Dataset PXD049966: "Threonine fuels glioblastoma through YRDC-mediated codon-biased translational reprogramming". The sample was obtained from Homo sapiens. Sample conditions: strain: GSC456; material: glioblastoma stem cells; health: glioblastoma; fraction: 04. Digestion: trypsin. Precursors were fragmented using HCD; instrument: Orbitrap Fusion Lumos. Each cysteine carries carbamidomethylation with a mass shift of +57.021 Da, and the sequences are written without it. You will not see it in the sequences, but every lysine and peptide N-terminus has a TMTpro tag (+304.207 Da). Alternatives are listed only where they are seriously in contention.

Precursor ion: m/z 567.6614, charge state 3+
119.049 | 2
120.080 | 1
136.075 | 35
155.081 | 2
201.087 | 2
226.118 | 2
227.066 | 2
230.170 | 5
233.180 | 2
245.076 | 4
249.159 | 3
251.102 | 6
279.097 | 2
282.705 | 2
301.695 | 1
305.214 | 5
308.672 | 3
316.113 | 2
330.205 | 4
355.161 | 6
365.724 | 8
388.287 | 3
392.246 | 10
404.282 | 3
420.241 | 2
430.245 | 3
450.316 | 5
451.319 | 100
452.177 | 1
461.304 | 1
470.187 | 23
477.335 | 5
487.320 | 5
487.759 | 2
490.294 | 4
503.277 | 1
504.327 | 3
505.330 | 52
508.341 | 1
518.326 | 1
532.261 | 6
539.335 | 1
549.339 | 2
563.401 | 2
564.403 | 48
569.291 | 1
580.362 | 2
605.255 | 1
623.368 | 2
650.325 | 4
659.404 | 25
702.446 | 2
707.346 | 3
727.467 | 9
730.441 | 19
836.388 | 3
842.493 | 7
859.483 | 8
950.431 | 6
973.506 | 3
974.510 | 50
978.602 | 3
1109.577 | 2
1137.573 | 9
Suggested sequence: SLPGAEDYIK
How sure: confident
Mods: only the fixed ones; Elemental formula: C65[13C]14H127N13[15N]4O23; Calculated mass: 1699.9642 Da; Error: -1.1 ppm; Explained intensity: 82%; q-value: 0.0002; Species: Homo sapiens
Interpreted peaks: 136.075 Y immonium, 155.081 int PG, 201.087 int AE, 226.118 int PGA, 227.066 int ED-H2O, 245.076 int ED, 251.102 int DY-CO, 279.097 int DY, 282.705 y2^2, 305.214 whole tag, 316.113 int AED, 355.161 int PGAE, 392.246 b1, 451.319 y1, 470.187 int PGAED, 477.335 a2, 487.320 b2-H2O, 505.330 b2, 564.403 y2, 659.404 b4, 702.446 a5, 727.467 y3, 730.441 b5, 842.493 y4, 859.483 b6, 974.510 b7, 1109.577 a8, 1137.573 b8